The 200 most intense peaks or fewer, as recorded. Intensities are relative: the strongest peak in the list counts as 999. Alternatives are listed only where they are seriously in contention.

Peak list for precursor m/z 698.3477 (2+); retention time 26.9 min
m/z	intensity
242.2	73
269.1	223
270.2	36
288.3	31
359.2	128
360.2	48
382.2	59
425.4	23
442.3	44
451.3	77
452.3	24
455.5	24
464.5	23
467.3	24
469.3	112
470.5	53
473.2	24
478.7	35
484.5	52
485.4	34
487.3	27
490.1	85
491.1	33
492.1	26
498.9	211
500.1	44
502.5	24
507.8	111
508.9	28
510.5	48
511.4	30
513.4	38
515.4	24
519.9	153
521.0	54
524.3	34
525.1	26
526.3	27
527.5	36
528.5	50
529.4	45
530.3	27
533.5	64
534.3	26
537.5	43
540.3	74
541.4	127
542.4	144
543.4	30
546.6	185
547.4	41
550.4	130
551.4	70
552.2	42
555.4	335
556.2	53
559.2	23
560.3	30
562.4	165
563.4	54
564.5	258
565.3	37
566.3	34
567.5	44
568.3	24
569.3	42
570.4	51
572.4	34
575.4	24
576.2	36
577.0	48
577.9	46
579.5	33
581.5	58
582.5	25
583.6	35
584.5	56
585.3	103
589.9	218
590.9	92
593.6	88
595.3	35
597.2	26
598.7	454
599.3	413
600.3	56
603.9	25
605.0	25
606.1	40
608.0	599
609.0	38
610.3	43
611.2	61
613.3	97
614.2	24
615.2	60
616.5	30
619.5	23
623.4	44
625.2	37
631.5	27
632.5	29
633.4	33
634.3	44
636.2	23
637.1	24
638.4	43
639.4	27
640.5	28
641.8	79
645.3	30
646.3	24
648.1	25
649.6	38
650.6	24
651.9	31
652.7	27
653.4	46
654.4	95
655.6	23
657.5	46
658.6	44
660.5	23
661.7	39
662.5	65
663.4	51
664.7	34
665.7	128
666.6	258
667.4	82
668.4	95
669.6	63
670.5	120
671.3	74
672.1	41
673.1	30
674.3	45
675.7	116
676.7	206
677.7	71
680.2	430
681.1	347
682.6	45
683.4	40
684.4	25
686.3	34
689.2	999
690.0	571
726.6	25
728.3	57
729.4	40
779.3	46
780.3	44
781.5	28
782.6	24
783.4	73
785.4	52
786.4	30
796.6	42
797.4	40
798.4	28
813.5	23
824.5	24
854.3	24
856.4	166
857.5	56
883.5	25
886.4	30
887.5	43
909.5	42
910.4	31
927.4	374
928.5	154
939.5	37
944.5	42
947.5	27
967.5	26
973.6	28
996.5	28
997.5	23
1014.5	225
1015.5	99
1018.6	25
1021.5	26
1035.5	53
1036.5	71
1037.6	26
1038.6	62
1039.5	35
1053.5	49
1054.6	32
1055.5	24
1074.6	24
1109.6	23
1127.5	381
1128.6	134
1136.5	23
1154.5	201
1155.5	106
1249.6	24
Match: LQTNRDGAASLSY [firm, 99%]
Modified residues: none
Chemical formula: C58H94N18O22
Mass error: +1.3 ppm
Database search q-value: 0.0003
Observed mass: 1394.681 Da
Cleavage: one end was not made by the enzyme
Order not shown by the fragments: L1-Q2, N4-R5
Fragment annotation: 689.2 -> prec-H2O++, 608.0 -> b12++, 1127.5 -> b11, 927.4 -> b9, 564.5 -> b11++, 1014.5 -> b10, 269.1 -> y2, 1154.5 -> y11, 856.4 -> b8, 928.5 -> b9 13C, 1128.6 -> b11 13C, 469.3 -> y4, 507.8 -> b10++, 1155.5 -> y11 13C, 585.3 -> a5, 1015.5 -> b10 13C, 613.3 -> b5, 668.4 -> y7, 540.3 -> y5, 242.2 -> b2, 611.2 -> y6, 382.2 -> y3, 728.3 -> b6, 857.5 -> b8 13C, 1035.5 -> y10-H2O, 785.4 -> b7, 1053.5 -> y10, 595.3 -> b5-H2O, 1054.6 -> y10 13C, 786.4 -> b7 13C, 996.5 -> b10-H2O, 614.2 -> b5 13C, 1109.6 -> b11-H2O, 1136.5 -> y11-H2O

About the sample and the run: Sample conditions: run type: standard; material: synthetic tryptic peptide pool. Spectra from Orbitrap Fusion ETD, fragmentation method CID. Fragments were measured at unit resolution, so match them within 0.5 m/z. Sample: chemically synthesised peptides.